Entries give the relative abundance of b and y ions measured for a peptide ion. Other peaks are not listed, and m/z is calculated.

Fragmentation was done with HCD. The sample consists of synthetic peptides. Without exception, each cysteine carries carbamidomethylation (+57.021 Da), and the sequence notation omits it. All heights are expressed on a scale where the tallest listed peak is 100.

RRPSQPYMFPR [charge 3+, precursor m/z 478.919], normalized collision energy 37
157.108: 16 b2++
175.119: 100 y1
210.124: 6 y3++
249.151: 17 b4++
272.172: 27 y2
313.180: 25 b5++
361.706: 8 b6++
405.702: 4 y6++
419.240: 33 y3
443.238: 55 b7++
497.294: 22 b4
508.758: 41 b8++
550.281: 64 y4
561.774: 3 y9++
582.293: 15 b9++
625.353: 4 b5
639.824: 10 y10++
713.344: 43 y5
810.397: 61 y6
885.469: 9 b7
1122.540: 11 y9

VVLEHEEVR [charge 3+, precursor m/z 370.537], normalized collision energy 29
175.119: 10 y1
199.144: 9 b2
274.187: 25 y2
335.169: 100 y5++
399.691: 18 y6++
403.230: 14 y3
456.233: 43 y7++
505.767: 19 y8++
532.273: 37 y4
669.331: 38 y5
798.374: 24 y6
836.415: 1 b7
911.458: 3 y7

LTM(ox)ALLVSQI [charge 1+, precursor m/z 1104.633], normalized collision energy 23
260.160: 1 y2
347.193: 2 y3
362.174: 1 b3
433.212: 9 b4
446.261: 1 y4
546.296: 26 b5
559.345: 9 y5
659.380: 58 b6
672.429: 4 y6
758.448: 100 b7
845.480: 22 b8
890.502: 2 y8
973.539: 25 b9

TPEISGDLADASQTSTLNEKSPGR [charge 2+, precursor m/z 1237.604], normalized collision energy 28
175.119: 8 y1
199.108: 14 b2
328.150: 38 b3
329.193: 100 y3
416.225: 89 y4
441.234: 31 b4
528.266: 11 b5
544.320: 42 y5
585.288: 10 b6
673.363: 15 y6
700.315: 67 b7
787.406: 39 y7
813.399: 27 b8
884.436: 23 b9
887.950: 15 y17++
900.490: 15 y8
973.974: 8 y19++
999.463: 85 b10
1001.537: 13 y9
1017.490: 29 y20++
1070.500: 14 b11
1074.032: 43 y21++
1088.569: 27 y10
1138.554: 30 y22++
1187.080: 17 y23++
1189.617: 32 y11
1285.591: 10 b13
1317.676: 16 y12
1386.638: 9 b14
1404.708: 39 y13
1475.745: 71 y14
1590.772: 35 y15
1661.809: 30 y16
1774.893: 27 y17
1930.888: 7 b19
1946.941: 12 y19

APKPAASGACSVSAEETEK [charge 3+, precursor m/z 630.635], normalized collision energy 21
147.113: 3 y1
276.155: 2 y2
376.208: 3 b9++
377.203: 3 y3
397.182: 3 y7++
446.717: 8 y8++
456.224: 10 b10++
465.282: 3 b5
490.233: 4 y9++
499.740: 11 b11++
506.246: 6 y4
536.319: 1 b6
549.274: 16 b12++
570.248: 9 y10++
592.790: 16 b13++
628.309: 3 b14++
635.288: 13 y5
692.830: 5 b15++
706.325: 24 y6
751.410: 6 b9
757.351: 1 b16++
793.357: 100 y7
807.875: 2 b17++
872.396: 2 b18++
892.426: 17 y8
911.440: 6 b10
979.458: 18 y9
998.472: 7 b11
1139.489: 1 y10

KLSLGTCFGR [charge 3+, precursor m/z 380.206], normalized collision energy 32
175.119: 93 y1
232.140: 50 y2
242.186: 14 b2
270.123: 3 y4++
329.218: 8 b3
379.209: 100 y3
442.302: 7 b4
499.324: 17 b5
539.240: 45 y4
600.372: 3 b6
640.287: 3 y5
697.309: 3 y6

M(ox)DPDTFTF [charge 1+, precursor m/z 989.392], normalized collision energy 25
263.070: 22 b2
267.134: 4 y2
360.122: 4 b3
414.202: 2 y3
475.149: 27 b4
515.250: 3 y4
576.197: 50 b5
723.265: 98 b6
727.330: 100 y6
824.313: 59 b7
842.357: 4 y7

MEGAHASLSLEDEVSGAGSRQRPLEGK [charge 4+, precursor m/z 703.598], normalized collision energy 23
147.113: 2 y1
204.134: 11 y2
261.090: 9 b2
342.642: 3 b7++
389.149: 3 b4
399.184: 2 b8++
442.700: 6 b9++
481.267: 4 y14+++
499.242: 5 b10++
524.281: 11 y15+++
526.208: 5 b5
562.624: 15 y16+++
563.763: 13 b11++
597.245: 6 b6
599.836: 2 y11++
605.638: 13 y17+++
621.277: 24 b12++
628.347: 24 y12++
643.333: 15 y18+++
671.863: 100 y13++
684.277: 5 b7
685.798: 22 b13++
721.397: 58 y14++
735.332: 4 b14++
739.049: 3 y21+++
757.026: 2 b22+++
762.728: 2 y22+++
778.849: 4 b15++
785.918: 37 y15++
797.361: 12 b8
808.414: 10 y23+++
832.093: 2 y24+++
843.432: 93 y16++
851.100: 21 y25+++
870.086: 23 b25+++
884.393: 28 b9
889.093: 2 b26+++
894.114: 13 y26+++
907.953: 62 y17++
964.495: 11 y18++
997.477: 12 b10
1008.011: 9 y19++
1108.069: 2 y21++
1126.520: 7 b11
1241.547: 5 b12
1370.589: 4 b13

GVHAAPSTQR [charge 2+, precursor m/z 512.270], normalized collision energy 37
175.119: 17 y1
294.156: 59 b3
365.193: 37 b4
434.225: 44 y8++
588.310: 74 y5
659.347: 83 y6
730.384: 100 y7
867.443: 28 y8

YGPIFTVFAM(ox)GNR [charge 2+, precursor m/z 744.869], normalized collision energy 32
175.119: 9 y1
221.092: 7 b2
289.162: 3 y2
318.145: 29 b3
346.183: 9 y3
431.229: 9 b4
493.219: 10 y4
564.256: 21 y5
578.297: 7 b5
634.826: 8 y11++
663.337: 2 y12++
679.345: 2 b6
711.324: 60 y6
778.413: 2 b7
810.393: 39 y7
911.440: 80 y8
1058.509: 100 y9
1171.593: 12 y10
1268.646: 4 y11
1325.667: 4 y12

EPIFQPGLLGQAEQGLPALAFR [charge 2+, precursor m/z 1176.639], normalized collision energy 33
175.119: 26 y1
227.103: 11 b2
340.187: 9 b3
393.224: 13 y3
487.255: 19 b4
615.314: 26 b5
674.398: 74 y6
844.504: 20 y8
869.486: 27 y17++
972.562: 17 y9
1101.605: 16 y10
1172.642: 18 y11
1300.701: 12 y12
1357.722: 53 y13
1470.806: 31 y14
1737.965: 100 y17